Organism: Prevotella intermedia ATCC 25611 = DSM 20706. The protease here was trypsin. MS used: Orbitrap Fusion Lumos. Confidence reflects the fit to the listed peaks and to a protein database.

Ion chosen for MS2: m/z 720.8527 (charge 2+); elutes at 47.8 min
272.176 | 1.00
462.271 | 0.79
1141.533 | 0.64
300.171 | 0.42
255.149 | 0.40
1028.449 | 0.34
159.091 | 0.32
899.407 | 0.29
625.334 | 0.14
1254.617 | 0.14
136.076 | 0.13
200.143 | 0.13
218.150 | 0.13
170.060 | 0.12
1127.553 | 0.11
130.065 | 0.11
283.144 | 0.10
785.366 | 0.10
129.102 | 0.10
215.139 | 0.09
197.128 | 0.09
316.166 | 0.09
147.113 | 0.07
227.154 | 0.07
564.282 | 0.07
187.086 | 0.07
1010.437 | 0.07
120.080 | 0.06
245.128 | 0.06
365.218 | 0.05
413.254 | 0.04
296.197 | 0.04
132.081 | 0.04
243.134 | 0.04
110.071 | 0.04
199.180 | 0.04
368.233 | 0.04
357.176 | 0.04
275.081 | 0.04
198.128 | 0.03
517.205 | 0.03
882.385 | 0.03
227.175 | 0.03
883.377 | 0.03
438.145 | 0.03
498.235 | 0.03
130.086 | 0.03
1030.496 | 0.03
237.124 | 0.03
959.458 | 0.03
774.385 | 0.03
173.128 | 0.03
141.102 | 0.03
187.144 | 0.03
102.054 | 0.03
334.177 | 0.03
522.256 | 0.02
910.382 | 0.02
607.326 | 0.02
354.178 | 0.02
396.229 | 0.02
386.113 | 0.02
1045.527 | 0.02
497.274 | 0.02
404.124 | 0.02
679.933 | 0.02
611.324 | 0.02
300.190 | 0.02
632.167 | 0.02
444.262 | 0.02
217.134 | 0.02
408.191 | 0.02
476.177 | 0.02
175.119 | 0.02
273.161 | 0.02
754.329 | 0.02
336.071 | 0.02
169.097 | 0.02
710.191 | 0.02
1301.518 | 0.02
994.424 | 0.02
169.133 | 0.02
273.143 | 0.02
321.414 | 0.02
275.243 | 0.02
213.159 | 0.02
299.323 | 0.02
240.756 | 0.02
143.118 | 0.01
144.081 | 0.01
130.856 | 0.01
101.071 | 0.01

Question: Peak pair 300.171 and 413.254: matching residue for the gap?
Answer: The residue mass of leucine or isoleucine (L/I) is 113.084, which matches the gap of 113.083.

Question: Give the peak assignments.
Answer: y(1) (147.113), y(2) (218.150), y(3) (365.218), y(4) (462.271), y(5) (625.334), y(6) (785.366), y(7) (899.407), y(8) (1028.449), y(9) (1141.533), y(10) (1254.617), b(2) (300.171), b(3) (413.254), y(1)-H2O (129.102), y(1)-NH3 (130.086), y(4)-H2O (444.262), y(7)-NH3 (882.385), y(8)-H2O (1010.437), a(2) (272.176), internal LL-CO (199.180), internal LE-CO (215.139), internal PF-CO (217.134), internal LL (227.175), internal LE (243.134), internal PF (245.128), internal NC[Carbamidomethyl] (275.081), internal PFA (316.166), internal LEN (357.176), internal ENC[Carbamidomethyl]-H2O (386.113), internal ENC[Carbamidomethyl] (404.124), internal YPF (408.191), internal NC[Carbamidomethyl]Y (438.145), internal LENC[Carbamidomethyl] (517.205), E immonium (102.054), F immonium (120.080), Y immonium (136.076), W immonium (159.091)

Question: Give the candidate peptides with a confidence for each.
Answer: WLLENC[Carbamidomethyl]YPFAK
P(correct): 99%

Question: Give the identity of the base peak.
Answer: m/z 272.176, ion a(2), the first 2 residues (WL), charge 1+, minus CO.

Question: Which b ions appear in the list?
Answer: b2 and b3.

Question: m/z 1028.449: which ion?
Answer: At m/z 1028.449: y(8), corresponding to the last 8 residues (ENCYPFAK), charge 1+.